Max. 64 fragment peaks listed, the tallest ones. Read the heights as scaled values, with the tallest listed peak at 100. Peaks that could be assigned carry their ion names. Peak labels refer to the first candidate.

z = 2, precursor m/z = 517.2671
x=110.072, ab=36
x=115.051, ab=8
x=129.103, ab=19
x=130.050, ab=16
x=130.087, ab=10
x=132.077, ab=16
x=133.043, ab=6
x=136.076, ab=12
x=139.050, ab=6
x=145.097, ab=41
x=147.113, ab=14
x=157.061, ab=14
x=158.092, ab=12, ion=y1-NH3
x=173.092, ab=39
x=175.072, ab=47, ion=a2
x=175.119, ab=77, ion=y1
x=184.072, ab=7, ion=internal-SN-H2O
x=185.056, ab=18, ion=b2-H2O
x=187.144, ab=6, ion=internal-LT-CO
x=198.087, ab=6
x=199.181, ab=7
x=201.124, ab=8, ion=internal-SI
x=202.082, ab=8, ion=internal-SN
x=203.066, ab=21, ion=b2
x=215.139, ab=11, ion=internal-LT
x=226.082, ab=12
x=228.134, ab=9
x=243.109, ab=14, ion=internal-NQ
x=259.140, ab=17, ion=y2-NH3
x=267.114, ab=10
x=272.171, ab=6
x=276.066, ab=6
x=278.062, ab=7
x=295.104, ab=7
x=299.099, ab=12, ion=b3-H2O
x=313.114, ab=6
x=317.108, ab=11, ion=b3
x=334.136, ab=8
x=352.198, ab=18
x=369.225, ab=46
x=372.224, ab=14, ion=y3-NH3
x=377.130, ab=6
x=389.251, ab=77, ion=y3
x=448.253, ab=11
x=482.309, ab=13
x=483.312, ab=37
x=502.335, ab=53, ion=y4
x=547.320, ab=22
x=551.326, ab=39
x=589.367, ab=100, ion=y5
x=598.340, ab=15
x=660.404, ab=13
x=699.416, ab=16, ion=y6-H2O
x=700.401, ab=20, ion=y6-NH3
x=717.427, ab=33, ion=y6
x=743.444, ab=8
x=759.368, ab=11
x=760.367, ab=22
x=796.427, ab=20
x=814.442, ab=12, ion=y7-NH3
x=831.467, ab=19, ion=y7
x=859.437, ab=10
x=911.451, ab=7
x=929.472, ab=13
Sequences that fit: {"DSNQSILTR": "99%"}
Modified residues: none
Molecular formula: C41H72N14O17
Theoretical neutral mass: 1032.5200 Da
Precursor error: -0.3 ppm
Protein match: COP9 signalosome complex subunit 1 (LOC118272839, A0A2H1W709)
Stretches of unproven order: D1-S2, L7-T8

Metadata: The study covers Spodoptera frugiperda and Trichoplusia ni. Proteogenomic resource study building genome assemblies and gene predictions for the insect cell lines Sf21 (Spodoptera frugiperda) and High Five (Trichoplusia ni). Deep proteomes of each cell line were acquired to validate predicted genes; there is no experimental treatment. Experimental condition: strain: Sf21; material: cells; extract: tryptic peptides, high pH reversed-phase prefractionated; method: MaxQuant Andromeda peak list, HCD FTMS. For digestion, trypsin was used. Fragment m/z values are singly charged equivalents where a charge could be assigned, and as recorded otherwise.